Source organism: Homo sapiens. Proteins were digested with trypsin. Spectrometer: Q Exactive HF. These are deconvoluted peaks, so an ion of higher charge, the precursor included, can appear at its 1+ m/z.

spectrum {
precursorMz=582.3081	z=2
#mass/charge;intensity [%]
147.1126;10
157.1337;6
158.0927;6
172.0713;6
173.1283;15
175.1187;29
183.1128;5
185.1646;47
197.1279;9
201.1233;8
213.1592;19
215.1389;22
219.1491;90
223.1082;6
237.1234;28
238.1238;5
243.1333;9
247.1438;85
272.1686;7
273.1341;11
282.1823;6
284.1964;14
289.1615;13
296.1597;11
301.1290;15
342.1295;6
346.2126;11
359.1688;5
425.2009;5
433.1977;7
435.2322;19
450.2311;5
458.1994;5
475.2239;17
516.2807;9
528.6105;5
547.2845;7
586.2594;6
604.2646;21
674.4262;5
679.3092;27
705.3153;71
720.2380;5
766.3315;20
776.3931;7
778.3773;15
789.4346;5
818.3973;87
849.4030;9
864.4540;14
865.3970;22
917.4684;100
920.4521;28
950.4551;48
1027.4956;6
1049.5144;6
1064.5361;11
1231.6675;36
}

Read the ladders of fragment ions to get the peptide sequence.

The precursor m/z of 582.3081 at charge 2+ translates to a neutral mass of 1162.602 Da.

y-ion ladder, read starting at the C-terminus, from H2O plus a proton (19.018):
y1 175.1187: +156.1009 = R
y ion 475.2239: +300.1052 = a mass that would fit H + Y, or N + W
y ion 604.2646: +129.0407 = E
y ion 705.3153: +101.0507 = T
y ion 818.3973: +113.0820 = L/I
y ion 917.4684: +99.0711 = V
y ion 1064.5361: +147.0677 = F
What is left from the last y ion to MH+: 99.07 = V

Series: b; read from: N-terminus; start: a proton (1.007):
b2 247.1438: +246.1365 = a mass that would fit F + V
b3 346.2126: +99.0688 = V

Combined: VFVLTE[300.1052]R. These steps give only the mass of each gap. I and L are not distinguished.

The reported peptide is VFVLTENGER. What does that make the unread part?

The gap of 300.1052 is NGE, calculated 300.107.
The whole peptide comes to 1162.598 Da, against 1162.602 measured.

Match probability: 99%
Peak identities: y1 at 175.12 | y4 at 475.22 | y5 at 604.26 | y6 at 705.32 | y7 at 818.40 | y8 at 917.47 | y9 at 1064.54 | b2 at 247.14 | b3 at 346.21 | y1-NH3 at 158.09 | y4-NH3 at 458.20 | y5-H2O at 586.26 | y8-H2O^2 at 450.23 | a2 at 219.15 | NG internal at 172.07 | VL-CO internal at 185.16 | LT-H2O internal at 197.13 | VL internal at 213.16 | LT internal at 215.14